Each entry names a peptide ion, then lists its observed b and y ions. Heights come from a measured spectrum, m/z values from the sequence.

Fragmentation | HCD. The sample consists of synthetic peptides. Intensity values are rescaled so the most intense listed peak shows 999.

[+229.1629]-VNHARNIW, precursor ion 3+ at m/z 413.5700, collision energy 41
1. (443.282, 999) b2+
2. (329.239, 559) b1+
3. (290.674, 300) b3++
4. (659.362, 260) y5+
5. (461.264, 210) b6++
6. (580.340, 210) b3+
7. (651.378, 180) b4+
8. (205.097, 110) y1+
9. (588.325, 110) y4+
10. (326.192, 60) b4++

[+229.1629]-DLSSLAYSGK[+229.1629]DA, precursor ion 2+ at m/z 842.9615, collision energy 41
1. (345.197, 999) b1+
2. (632.345, 519) b4+
3. (745.429, 460) b5+
4. (816.466, 420) b6+
5. (545.313, 340) b3+
6. (458.281, 320) b2+
7. (869.457, 280) y6+
8. (706.393, 240) y5+
9. (619.361, 190) y4+
10. (940.494, 180) y7+
11. (798.438, 120) b11++
12. (979.530, 120) b7+
13. (1140.610, 90) y9+
14. (562.340, 60) y3+

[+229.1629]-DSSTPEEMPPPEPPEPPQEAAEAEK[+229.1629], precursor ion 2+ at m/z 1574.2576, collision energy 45
1. (620.309, 999) b4+
2. (975.447, 799) b7+
3. (519.261, 659) b3+
4. (846.404, 649) b6+
5. (345.197, 519) b1+
6. (376.276, 450) y1+
7. (432.229, 400) b2+
8. (1298.679, 380) y10+
9. (505.318, 200) y2+
10. (776.435, 200) y5+
11. (847.472, 180) y6+
12. (1106.487, 170) b8+
13. (705.398, 160) y4+
14. (1201.626, 140) y9+
15. (811.417, 130) y13++
16. (717.362, 60) b5+
17. (1621.827, 50) y13+
18. (1104.573, 40) y8+
19. (1524.774, 40) y12+
20. (972.991, 30) y16++

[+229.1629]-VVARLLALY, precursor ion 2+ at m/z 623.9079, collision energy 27
1. (533.371, 999) b8++
2. (918.577, 280) y8+
3. (329.239, 200) b1+
4. (476.829, 170) b7++
5. (295.165, 110) y2+
6. (952.651, 90) b7+
7. (182.081, 80) y1+
8. (441.310, 80) b6++
9. (819.509, 70) y7+
10. (428.307, 60) b2+
11. (328.226, 50) b4++
12. (366.202, 50) y3+
13. (384.768, 50) b5++
14. (881.613, 50) b6+
15. (1065.735, 50) b8+
16. (655.445, 30) b4+
17. (748.472, 30) y6+